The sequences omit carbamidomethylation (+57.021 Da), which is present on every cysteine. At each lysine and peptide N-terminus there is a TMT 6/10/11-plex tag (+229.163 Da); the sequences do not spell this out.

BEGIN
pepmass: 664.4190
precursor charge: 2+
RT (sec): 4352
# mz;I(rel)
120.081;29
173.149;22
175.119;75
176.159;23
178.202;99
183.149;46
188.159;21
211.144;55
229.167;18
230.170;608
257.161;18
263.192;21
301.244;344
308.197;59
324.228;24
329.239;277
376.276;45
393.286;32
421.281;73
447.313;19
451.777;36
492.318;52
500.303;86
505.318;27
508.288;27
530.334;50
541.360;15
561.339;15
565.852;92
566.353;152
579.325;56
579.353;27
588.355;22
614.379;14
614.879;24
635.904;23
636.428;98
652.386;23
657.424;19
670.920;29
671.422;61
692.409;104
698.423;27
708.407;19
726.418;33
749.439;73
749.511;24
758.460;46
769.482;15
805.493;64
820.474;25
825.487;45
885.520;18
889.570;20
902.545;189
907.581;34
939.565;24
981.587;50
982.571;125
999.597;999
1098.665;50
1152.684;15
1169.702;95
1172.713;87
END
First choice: VPPLIASFVR 0.99
PTMs: only the fixed ones
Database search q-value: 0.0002
Neutral mass: 1326.823 Da
Order not shown by the fragments: F8-V9
Ions assigned: 120.081 is imm. F, 175.119 is y1+, 183.149 is int(PL-CO), 211.144 is int(PL), 230.170 is whole tag, 257.161 is y2-NH3+, 301.244 is a1+, 308.197 is int(PPL), 324.228 is int(PLI), 329.239 is b1+, 421.281 is int(PPLI), 451.777 is y8++, 492.318 is int(PPLIA), 500.303 is y9++, 508.288 is y4+, 579.325 is y5+, 579.353 is int(PPLIAS), 636.428 is b4+, 692.409 is y6+, 749.511 is b5+, 805.493 is y7+, 885.520 is y8-NH3+, 889.570 is b7-H2O+, 902.545 is y8+, 907.581 is b7+, 981.587 is y9-H2O+, 982.571 is y9-NH3+, 999.597 is y9+

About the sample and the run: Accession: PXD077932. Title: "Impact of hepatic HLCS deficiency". Source organism: Mus musculus. Recorded for this sample: run type: fraction series; material: liver; genotype: Hlcs floxed; time: 24 h fasted; tmt mix: eGFP-injected control and iCre-injected Hlcs liver knockout; fraction: 24. Digestion: trypsin. The peptide ions were fragmented by HCD; the mass spectrometer was Orbitrap Fusion Lumos.